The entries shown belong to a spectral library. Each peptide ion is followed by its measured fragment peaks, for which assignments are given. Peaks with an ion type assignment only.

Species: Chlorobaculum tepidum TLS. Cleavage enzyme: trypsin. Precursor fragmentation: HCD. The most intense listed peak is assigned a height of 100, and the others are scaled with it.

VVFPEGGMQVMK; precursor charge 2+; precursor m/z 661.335
[199.108] 14 PE-CO internal
[199.144] 75 b2
[217.134] 11 FP-CO internal
[227.103] 21 PE internal
[228.134] 4 QV internal
[245.129] 10 FP internal
[278.153] 10 y2
[284.124] 5 PEG internal
[341.145] 5 PEGG internal
[374.148] 5 GGMQ internal
[374.173] 4 FPE internal
[377.222] 7 y3
[472.185] 5 PEGGM internal
[479.728] 6 y9-H2O²⁺
[488.257] 4 y4-NH3
[488.733] 78 y9²⁺
[505.281] 6 y4
[562.267] 12 y10²⁺
[600.245] 20 PEGGMQ internal
[693.339] 5 y6
[750.363] 53 y7
[861.395] 7 y8-H2O
[879.405] 55 y8
[958.448] 4 y9-H2O
[959.426] 4 y9-NH3
[976.458] 100 y9
[1123.526] 27 y10
Conf.: 99%

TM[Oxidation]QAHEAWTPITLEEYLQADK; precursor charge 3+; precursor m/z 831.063
[262.139] 30 y2
[284.124] 48 b5-H2O²⁺
[294.181] 58 TPI-H2O internal
[312.192] 44 TPI internal
[333.177] 83 y3
[461.239] 30 y4
[489.232] 25 y8-H2O²⁺
[574.318] 40 y5
[714.291] 31 b6
[737.382] 38 y6
[767.304] 33 b7-H2O
[785.325] 55 b7
[866.432] 36 y7
[971.413] 38 b8
[995.468] 36 y8
[1022.513] 42 y17²⁺
[1054.441] 77 b9-H2O
[1072.449] 68 b9
[1108.552] 41 y9
[1209.597] 100 y10
[1419.747] 24 y12
Conf.: 99%

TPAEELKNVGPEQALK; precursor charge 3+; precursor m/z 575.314
[199.107] 28 b2
[260.197] 37 y2
[270.145] 14 b3
[298.140] 13 PAE internal
[330.128] 10 AEE internal
[355.161] 10 PEQ internal
[371.228] 10 ELK internal
[399.189] 10 b4
[427.183] 16 PAEE internal
[459.292] 10 y4
[540.263] 18 PAEEL internal
[541.630] 14 y15³⁺
[542.311] 12 y10²⁺
[641.313] 10 b6
[668.361] 11 y6-NH3
[685.388] 36 y6
[727.895] 11 y13²⁺
[742.409] 100 y7
[763.415] 25 y14²⁺
[769.410] 10 b7
[811.939] 11 y15²⁺
[841.477] 34 y8
[955.520] 38 y9
[1083.619] 15 y10
Conf.: 99%

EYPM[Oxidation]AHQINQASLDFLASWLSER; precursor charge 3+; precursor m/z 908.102
[201.123] 10 SL internal
[229.118] 6 LD internal
[233.165] 5 FL-CO internal
[243.108] 12 NQ internal
[245.095] 9 PM[Oxidation] internal
[261.160] 5 FL internal
[263.102] 7 DF internal
[265.118] 43 a2
[274.118] 7 SW internal
[293.113] 9 b2
[304.161] 7 y2
[316.150] 11 SLD internal
[374.168] 7 y3-NH3
[391.194] 19 y3
[453.189] 5 PM[Oxidation]AH internal
[504.278] 13 y4
[581.250] 12 PM[Oxidation]AHQ internal
[690.356] 19 y5
[694.333] 7 PM[Oxidation]AHQI internal
[777.388] 62 y6
[830.415] 5 y7-H2O
[848.426] 100 y7
[855.342] 9 b7-H2O
[961.509] 48 y8
[968.428] 13 b8-H2O
[986.440] 7 b8
[1082.473] 11 b9-H2O
[1100.485] 10 b9
[1108.577] 44 y9
[1206.587] 5 y10-NH3
[1223.605] 57 y10
[1322.610] 8 b12-CH4SO
[1336.690] 16 y11
[1423.720] 22 y12
[1494.757] 9 y13
Conf.: 99%

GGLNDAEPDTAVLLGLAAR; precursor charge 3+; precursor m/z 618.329
[199.180] 4 LL-CO internal
[201.087] 7 AE internal
[227.102] 8 EP internal
[227.175] 4 LL internal
[228.134] 7 b3
[229.129] 3 y2-NH3
[242.150] 5 GLA internal
[246.156] 7 y2
[296.124] 7 PDT-H2O internal
[300.167] 4 y3-NH3
[314.134] 3 PDT internal
[317.193] 10 y3
[385.173] 4 PDTA internal
[430.277] 12 y4
[440.178] 4 b5-NH3
[484.240] 6 PDTAV internal
[487.298] 100 y5
[597.323] 5 PDTAVL internal
[600.383] 51 y6
[657.282] 10 b7
[713.466] 39 y7
[812.534] 14 y8
[883.568] 4 y9
[952.398] 6 b10-H2O
[970.410] 4 b10
[1023.436] 5 b11-H2O
[1024.424] 5 b11-NH3
[1041.445] 26 b11
[1122.514] 5 b12-H2O
[1123.497] 5 b12-NH3
[1140.513] 14 b12
Conf.: 99%